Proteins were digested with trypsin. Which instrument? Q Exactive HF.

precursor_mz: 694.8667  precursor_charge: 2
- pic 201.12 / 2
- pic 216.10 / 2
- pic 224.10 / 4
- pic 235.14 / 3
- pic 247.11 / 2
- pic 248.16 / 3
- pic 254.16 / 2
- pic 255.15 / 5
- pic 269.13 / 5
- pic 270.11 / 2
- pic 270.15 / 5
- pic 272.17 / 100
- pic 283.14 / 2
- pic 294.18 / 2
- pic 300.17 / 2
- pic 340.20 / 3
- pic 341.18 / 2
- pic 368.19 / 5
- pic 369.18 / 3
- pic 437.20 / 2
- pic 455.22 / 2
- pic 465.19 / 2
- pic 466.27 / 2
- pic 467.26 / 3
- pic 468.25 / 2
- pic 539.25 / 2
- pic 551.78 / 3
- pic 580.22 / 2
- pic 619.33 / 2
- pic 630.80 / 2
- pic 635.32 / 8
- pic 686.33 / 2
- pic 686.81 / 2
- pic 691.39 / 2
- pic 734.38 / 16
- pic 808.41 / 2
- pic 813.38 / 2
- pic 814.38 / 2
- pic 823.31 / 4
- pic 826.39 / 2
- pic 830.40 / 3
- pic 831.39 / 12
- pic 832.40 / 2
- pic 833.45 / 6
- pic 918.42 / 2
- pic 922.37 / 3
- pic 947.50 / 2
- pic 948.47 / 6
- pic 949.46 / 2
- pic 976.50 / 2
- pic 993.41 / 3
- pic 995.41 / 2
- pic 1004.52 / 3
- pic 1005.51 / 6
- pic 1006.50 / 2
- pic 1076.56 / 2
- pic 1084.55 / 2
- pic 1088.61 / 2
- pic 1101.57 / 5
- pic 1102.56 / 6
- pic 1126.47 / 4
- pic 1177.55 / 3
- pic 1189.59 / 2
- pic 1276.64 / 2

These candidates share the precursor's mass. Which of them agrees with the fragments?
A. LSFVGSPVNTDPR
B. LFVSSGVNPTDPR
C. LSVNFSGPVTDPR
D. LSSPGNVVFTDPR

Choice D, LSSPGNVVFTDPR. Count the b and y ions that match: 2 for A, 1 for B, 2 for C and 8 for D.

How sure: near certain, 99%
Fragment ions: {"272.17": "y2", "635.32": "y5", "734.38": "y6", "833.45": "y7", "947.50": "y8", "1004.52": "y9", "1101.57": "y10", "201.12": "b2", "254.16": "y2-18", "255.15": "y2-17", "1084.55": "y10-17", "270.15": "b3-18", "539.25": "b6-17", "269.13": "internal PGN", "368.19": "internal PGNV", "467.26": "internal PGNVV"}